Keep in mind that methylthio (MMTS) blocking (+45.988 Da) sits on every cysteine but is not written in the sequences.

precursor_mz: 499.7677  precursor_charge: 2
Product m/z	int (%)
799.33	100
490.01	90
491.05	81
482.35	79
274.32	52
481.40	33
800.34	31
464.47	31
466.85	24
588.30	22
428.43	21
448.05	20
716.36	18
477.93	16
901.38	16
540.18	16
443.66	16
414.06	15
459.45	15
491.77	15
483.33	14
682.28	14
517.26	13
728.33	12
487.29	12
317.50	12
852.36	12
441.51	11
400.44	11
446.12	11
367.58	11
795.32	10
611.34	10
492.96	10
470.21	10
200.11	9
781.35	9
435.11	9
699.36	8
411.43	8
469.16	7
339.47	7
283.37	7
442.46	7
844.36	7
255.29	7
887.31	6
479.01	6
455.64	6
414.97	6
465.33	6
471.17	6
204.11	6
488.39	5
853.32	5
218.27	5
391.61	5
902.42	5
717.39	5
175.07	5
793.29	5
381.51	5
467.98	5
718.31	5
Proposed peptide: PGQQAAEVAK
Probability: 0.99
Elemental formula: C42H71N13O15; Calculated monoisotopic mass: 997.5193 Da; Precursor error: +1.6 ppm; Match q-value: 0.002; Protein: Uncharacterized protein (BEMITA_LOCUS8091, A0A9P0AEW0); Residues: 334-343; Neutral mass: 997.521 Da; Termini: one end was not made by the enzyme; Stretches of unproven order: none
Explained peaks:
y2-H2O+	200.11
y2+	218.27
y4+	446.12
b5+	482.35
b5+ isotope	483.33
y5+	517.26
y6+	588.30
b7+	682.28
y7-NH3+	699.36
y7+	716.36
y7+ isotope	717.39
b8+	781.35
y8+	844.36
b9+	852.36
b9+ isotope	853.32
y9+	901.38
y9+ isotope	902.42

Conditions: In terms of species, the sample is from Bemisia tabaci. Recorded for this sample: material: whole adult insects; medium: cotton seedlings. Protease: trypsin. Source instrument: LTQ Orbitrap Velos. MS2 resolution: low (0.5 m/z tolerance).